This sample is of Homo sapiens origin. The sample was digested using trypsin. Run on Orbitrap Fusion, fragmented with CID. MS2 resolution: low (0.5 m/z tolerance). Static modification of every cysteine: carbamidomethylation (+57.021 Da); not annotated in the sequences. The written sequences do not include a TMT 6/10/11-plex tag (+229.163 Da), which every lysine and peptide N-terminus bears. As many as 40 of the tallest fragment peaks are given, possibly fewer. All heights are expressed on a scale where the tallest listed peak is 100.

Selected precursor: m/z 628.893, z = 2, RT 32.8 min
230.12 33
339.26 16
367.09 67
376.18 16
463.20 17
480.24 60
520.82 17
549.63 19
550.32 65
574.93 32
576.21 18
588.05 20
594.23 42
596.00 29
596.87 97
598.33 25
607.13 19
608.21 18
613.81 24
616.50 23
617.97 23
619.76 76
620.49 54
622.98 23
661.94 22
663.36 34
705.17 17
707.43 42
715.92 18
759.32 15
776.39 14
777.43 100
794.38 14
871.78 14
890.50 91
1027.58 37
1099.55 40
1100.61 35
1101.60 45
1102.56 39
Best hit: HLNLSSK
P(correct): 0.99
Chemical formula: C50[13C]8H99N13[15N]2O15 | Matched intensity: 49% | Backbone bonds with an ion: 6 of 6 | Species: Homo sapiens | Neutral mass: 1255.771 Da | Order taken from the database: none
Annotation:
ion	m/z
a1	339.26
b1	367.09
y1	376.18
y2	463.20
b2	480.24
y3	550.32
b3-H2O	576.21
b3	594.23
p-H2O++	619.76
y4	663.36
b4	707.43
y5-H2O	759.32
b5-H2O	776.39
y5	777.43
b5	794.38
y6	890.50